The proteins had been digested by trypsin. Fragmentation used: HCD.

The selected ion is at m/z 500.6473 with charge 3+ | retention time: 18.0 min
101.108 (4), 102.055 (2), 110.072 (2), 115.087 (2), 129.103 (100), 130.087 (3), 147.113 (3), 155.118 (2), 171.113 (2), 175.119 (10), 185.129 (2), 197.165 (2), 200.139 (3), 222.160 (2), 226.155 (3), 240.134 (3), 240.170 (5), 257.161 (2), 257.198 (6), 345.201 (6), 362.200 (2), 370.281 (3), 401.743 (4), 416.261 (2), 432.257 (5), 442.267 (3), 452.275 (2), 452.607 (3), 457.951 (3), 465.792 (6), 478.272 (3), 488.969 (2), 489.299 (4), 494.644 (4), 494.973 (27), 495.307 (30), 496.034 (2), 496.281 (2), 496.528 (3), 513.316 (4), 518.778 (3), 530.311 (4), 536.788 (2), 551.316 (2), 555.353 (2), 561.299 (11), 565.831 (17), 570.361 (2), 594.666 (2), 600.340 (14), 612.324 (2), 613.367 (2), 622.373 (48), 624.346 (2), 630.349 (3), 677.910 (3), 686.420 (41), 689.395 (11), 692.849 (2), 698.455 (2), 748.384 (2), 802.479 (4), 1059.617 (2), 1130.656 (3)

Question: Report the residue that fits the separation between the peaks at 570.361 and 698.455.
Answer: The spacing comes out at 128.094. That corresponds to lysine (K), residue mass 128.095.

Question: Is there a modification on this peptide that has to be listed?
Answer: Negative.

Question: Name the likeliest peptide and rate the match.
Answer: KKIAEKIKEKER 99%

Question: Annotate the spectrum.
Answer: 101.108 = a1 | 102.055 = E immonium | 129.103 = b2²⁺ | 175.119 = y1 | 185.129 = int IA | 240.170 = b2-NH3 | 257.198 = b2 | 345.201 = y5²⁺ | 370.281 = b3 | 401.743 = y6²⁺ | 432.257 = y3 | 442.267 = int KIAE | 457.951 = y11³⁺ | 465.792 = y7²⁺ | 494.644 = precursor-H2O³⁺ | 494.973 = precursor-NH3³⁺ | 495.307 = precursor-NH3³⁺+i | 530.311 = y8²⁺ | 561.299 = y4 | 565.831 = y9²⁺ | 570.361 = b5 | 613.367 = y10-H2O²⁺ | 622.373 = y10²⁺ | 677.910 = y11-NH3²⁺ | 686.420 = y11²⁺ | 689.395 = y5 | 698.455 = b6 | 802.479 = y6 | 1059.617 = y8 | 1130.656 = y9